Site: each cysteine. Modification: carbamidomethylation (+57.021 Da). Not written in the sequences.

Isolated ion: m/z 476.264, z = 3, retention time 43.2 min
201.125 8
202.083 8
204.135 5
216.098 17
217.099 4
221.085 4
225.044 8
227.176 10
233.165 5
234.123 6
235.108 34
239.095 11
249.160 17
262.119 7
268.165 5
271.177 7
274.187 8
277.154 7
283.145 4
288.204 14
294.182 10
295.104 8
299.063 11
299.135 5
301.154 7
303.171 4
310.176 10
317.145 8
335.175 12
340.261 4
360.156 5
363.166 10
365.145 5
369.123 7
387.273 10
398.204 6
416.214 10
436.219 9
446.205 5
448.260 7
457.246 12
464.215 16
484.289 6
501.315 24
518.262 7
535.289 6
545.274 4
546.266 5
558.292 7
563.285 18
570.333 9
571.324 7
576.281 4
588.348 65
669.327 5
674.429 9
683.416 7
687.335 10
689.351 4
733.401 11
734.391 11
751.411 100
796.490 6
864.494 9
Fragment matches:
ion	m/z
y2 +IR	288.204
y3 +V	387.273
y4 +N	501.315
y5 +S	588.348
y6 +Y	751.411
y7 +I	864.494
b2 +VT	201.125
b4 +TN	416.214
b5 +F	563.285
y2-NH3	271.177
y4-NH3	484.289
y5-H2O	570.333
y5-NH3	571.324
y6-H2O	733.401
y6-NH3	734.391
b4-H2O	398.204
b5-H2O	545.274
a5	535.289
int(SN)	202.083
int(TN)	216.098
int(NF-CO)	234.123
int(IY-CO)	249.160
int(NF)	262.119
int(IY)	277.154
int(TTN-H2O)	299.135
int(SNV)	301.154
int(TTN)	317.145
int(TNF)	363.166
int(YSN)	365.145
int(TTNF)	464.215
First choice: VTTNFIYSNVIR
Conf.: 99%
Elemental formula: C65H103N17O19
Calculated monoisotopic mass: 1425.7616 Da
Intensity explained: 62%
Bonds covered: 8 of 11
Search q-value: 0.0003
Species: Galleria mellonella
Order not fixed by the main ion series: V1-T2, T3-N4, I11-R12

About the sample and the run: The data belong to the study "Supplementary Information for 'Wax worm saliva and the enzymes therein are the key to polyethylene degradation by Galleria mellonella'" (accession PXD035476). Organism: Galleria mellonella. Sample details: material: saliva; time: larva; medium: beeswax. Protein digestion was performed with trypsin. Instrument: Q Exactive HF.